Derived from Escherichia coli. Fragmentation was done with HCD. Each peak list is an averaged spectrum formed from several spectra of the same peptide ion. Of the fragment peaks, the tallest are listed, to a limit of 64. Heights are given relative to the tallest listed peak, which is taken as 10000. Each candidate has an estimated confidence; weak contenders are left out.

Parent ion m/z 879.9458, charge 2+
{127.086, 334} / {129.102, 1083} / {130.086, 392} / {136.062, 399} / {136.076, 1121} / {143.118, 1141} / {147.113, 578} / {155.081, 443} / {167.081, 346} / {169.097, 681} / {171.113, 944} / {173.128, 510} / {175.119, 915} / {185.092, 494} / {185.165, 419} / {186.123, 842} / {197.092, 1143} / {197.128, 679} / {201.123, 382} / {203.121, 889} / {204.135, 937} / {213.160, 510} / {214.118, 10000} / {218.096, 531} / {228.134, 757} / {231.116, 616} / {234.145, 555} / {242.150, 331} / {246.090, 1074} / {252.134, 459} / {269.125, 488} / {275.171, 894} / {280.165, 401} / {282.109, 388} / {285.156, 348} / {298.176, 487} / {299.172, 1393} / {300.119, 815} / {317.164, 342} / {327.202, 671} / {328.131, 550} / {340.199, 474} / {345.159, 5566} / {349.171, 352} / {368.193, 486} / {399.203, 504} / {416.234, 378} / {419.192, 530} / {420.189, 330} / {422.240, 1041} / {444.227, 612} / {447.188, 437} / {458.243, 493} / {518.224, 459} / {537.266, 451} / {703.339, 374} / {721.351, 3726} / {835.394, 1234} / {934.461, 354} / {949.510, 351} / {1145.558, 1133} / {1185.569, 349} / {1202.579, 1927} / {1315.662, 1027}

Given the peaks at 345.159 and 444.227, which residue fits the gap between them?
Observed 99.068, residue mass 99.068, matched to valine (V).

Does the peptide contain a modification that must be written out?
The answer is no.

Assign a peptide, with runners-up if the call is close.
VNMVLGPNVNPSDFAGK - 0.99

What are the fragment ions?
127.086 int GP-CO; 129.102 y1-H2O; 130.086 y1-NH3; 143.118 int LG-CO; 147.113 y1; 155.081 int GP; 167.081 int PS-H2O; 171.113 int LG; 185.092 int PS; 185.165 int VL-CO; 186.123 a2; 197.092 b2-NH3; 203.121 int MV-CO; 204.135 y2; 213.160 int VL; 214.118 b2; 218.096 int NM-CO; 231.116 int MV; 246.090 int NM; 269.125 int GPN; 275.171 y3; 282.109 int PSD-H2O; 300.119 int PSD; 317.164 a3; 328.131 b3-NH3; 345.159 b3; 368.193 int GPNV; 416.234 a4; 422.240 y4; 444.227 b4; 447.188 int PSDF; 458.243 int NMVL; 518.224 int PSDFA; 537.266 y5; 703.339 y7-H2O; 721.351 y7; 835.394 y8; 934.461 y9; 1145.558 y11; 1202.579 y12; 1315.662 y13

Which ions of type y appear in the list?
y1, y2, y3, y4, y5, y7, y8, y9, y11, y12 and y13.